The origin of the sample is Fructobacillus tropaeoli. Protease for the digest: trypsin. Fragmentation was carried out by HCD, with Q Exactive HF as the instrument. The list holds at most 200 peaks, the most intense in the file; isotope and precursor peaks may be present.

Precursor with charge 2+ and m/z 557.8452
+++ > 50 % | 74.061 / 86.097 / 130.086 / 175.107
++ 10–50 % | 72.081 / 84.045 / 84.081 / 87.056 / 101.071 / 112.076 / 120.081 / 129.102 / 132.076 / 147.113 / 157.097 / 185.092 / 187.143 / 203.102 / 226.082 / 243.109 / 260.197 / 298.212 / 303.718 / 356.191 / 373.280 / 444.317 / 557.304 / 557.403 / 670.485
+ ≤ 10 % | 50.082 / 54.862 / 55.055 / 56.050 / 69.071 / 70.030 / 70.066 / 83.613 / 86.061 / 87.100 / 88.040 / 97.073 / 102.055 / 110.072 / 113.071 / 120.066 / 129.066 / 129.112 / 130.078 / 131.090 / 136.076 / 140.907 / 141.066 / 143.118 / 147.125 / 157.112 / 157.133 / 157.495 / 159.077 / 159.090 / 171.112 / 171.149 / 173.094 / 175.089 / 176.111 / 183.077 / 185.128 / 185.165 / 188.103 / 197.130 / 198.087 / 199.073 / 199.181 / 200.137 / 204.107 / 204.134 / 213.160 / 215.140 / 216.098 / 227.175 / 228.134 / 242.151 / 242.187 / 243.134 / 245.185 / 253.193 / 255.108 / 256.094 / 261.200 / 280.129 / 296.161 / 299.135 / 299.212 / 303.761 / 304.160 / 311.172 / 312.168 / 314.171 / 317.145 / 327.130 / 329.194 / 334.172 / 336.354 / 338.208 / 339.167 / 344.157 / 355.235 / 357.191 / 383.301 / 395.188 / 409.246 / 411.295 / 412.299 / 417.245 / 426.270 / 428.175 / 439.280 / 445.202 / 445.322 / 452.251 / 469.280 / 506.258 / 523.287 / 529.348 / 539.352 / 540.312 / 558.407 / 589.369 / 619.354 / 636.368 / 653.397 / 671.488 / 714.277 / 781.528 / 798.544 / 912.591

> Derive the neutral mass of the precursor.
(m/z − 1.00728) × 2 = 1113.676 Da.

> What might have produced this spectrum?
1. TTNQILALLK (0.99)

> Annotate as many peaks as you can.
a1 74.061, Imm-Q-NH3 84.045, Imm-K-NH3 84.081, Imm-L/I 86.097, Imm-N 87.056, Imm-L/I iso1 87.100, Imm-Q 101.071, y1-H2O 129.102, y1-NH3 130.086, y1-NH3 iso1 131.090, y1 147.113, internal LA-CO 157.133, a2 175.107, a2 iso1 176.111, b2-H2O 185.092, internal LA 185.128, internal TN-CO 188.103, internal TN-H2O 198.087, internal IL-CO 199.181, b2 203.102, b2 iso1 204.107, internal TN 216.098, internal IL 227.175, internal QI 242.151, y2-H2O 242.187, internal NQ 243.109, y2 260.197, y2 iso1 261.200, internal ILA 298.212, b3-H2O 299.135, internal ILA iso1 299.212, b3 317.145, internal TNQ 344.157, internal QIL 355.235, internal NQI 356.191, internal NQI iso1 357.191, y3 373.280, internal ILAL 411.295, internal ILAL iso1 412.299, internal QILA 426.270, b4-NH3 428.175, y4 444.317, b4 445.202, y4 iso1 445.322, internal NQIL 469.280, y6 670.485, y6 iso1 671.488, y7 798.544, y8 912.591

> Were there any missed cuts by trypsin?
No missed sites.

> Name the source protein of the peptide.
Methionine import ATP-binding protein MetN (FTRO_0060660, A0A3F3HBZ6), residues 197 to 206; it is shared, with other genes numbering 1.

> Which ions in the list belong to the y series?
y1, y2, y3, y4, y6, y7 and y8.

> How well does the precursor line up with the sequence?
The m/z should be 557.8452 in theory, so the error is +0.1 ppm.